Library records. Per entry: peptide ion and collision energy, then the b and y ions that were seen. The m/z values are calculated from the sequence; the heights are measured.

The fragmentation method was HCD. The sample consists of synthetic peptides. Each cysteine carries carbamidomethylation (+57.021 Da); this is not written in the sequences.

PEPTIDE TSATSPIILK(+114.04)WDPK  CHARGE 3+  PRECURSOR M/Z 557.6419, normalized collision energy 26
147.113 5 y1
189.087 35 b2
244.166 100 y2
260.124 5 b3
359.193 7 y3
361.172 4 b4
394.208 1 y5^2+
448.204 5 b5
450.751 9 y6^2+
507.293 8 y7^2+
545.272 38 y4
563.835 2 y8^2+
612.361 42 y9^2+
655.877 23 y10^2+
656.867 2 b11^2+
658.341 19 b7
706.401 15 y11^2+
714.380 6 b12^2+
741.919 41 y12^2+
771.425 11 b8
785.435 15 y13^2+
787.410 31 y5
884.509 3 b9
900.494 35 y6
1013.578 19 y7
1126.662 4 y8
1223.715 7 y9
1310.747 1 y10

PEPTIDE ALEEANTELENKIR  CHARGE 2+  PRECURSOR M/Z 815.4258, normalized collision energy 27
175.119 26 y1
185.128 49 b2
288.203 9 y2
314.171 24 b3
443.214 22 b4
514.251 11 b5
530.341 28 y4
558.804 9 y9^2+
594.323 32 y10^2+
658.844 44 y11^2+
723.365 100 y12^2+
729.341 10 b7
772.468 37 y6
779.907 20 y13^2+
901.510 37 y7
1002.558 56 y8
1116.601 78 y9
1187.638 56 y10
1316.680 28 y11
1445.723 13 y12

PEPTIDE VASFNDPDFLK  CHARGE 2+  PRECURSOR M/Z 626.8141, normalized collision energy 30
147.113 14 y1
171.113 57 b2
258.145 19 b3
260.197 9 y2
407.265 15 y3
498.245 7 y8^2+
519.256 1 b5
522.292 3 y4
541.761 5 y9^2+
577.280 1 y10^2+
619.345 100 y5
634.283 1 b6
734.372 23 y6
848.415 64 y7
995.483 26 y8
1082.515 81 y9
1153.552 27 y10

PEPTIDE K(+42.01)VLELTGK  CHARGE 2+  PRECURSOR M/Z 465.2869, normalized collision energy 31
147.113 5 y1
204.134 17 y2
270.181 27 b2
305.182 30 y3
383.265 6 b3
418.266 21 y4
512.308 5 b4
547.309 18 y5
625.392 1 b5
660.393 100 y6
759.461 24 y7

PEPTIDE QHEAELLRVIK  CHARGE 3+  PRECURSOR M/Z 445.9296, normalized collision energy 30
147.113 100 y1
260.197 17 y2
266.125 8 b2
314.729 10 y5^2+
359.265 6 y3
371.271 46 y6^2+
395.167 6 b3
435.792 19 y7^2+
471.311 54 y8^2+
489.262 8 b8^2+
515.366 29 y4
535.832 96 y9^2+
538.796 12 b9^2+
595.247 4 b5
595.338 31 b10^2+
604.362 27 y10^2+
628.450 54 y5
741.535 31 y6
870.577 15 y7
941.614 10 y8
1070.657 2 y9

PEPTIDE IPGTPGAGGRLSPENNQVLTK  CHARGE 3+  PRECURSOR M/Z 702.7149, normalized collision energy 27
147.113 3 y1
211.144 7 b2
248.160 7 y2
268.166 3 b3
361.245 4 y3
369.213 24 b4
756.910 4 y14^2+
792.429 3 y15^2+
820.939 7 y16^2+
823.916 3 b17^2+
869.466 100 y17^2+
873.450 4 b18^2+
919.990 4 y18^2+
929.992 1 b19^2+
948.500 27 y19^2+
997.027 16 y20^2+

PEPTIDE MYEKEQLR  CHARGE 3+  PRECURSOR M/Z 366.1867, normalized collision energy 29
175.119 32 y1
288.203 25 y2
337.203 36 y5^2+
401.725 9 y6^2+
416.262 45 y3
483.256 28 y7^2+
545.304 100 y4
673.399 91 y5
802.442 35 y6

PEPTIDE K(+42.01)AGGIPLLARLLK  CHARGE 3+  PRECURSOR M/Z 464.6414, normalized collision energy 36
147.113 15 y1
242.150 18 b2
260.197 4 y2
283.668 4 b6^2+
299.171 16 b3
356.193 25 b4
357.255 4 y6^2+
373.281 3 y3
413.797 3 y7^2+
462.324 67 y8^2+
469.277 56 b5
529.382 6 y4
566.330 7 b6
575.887 3 y11^2+
600.419 50 y5
611.406 2 y12^2+
679.414 3 b7
713.503 100 y6
826.587 43 y7
923.640 96 y8

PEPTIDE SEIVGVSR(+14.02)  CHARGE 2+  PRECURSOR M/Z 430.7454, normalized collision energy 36
189.135 36 y1
217.082 100 b2
276.167 9 y2
330.166 12 b3
375.235 6 y3
432.257 98 y4
531.325 86 y5
644.409 40 y6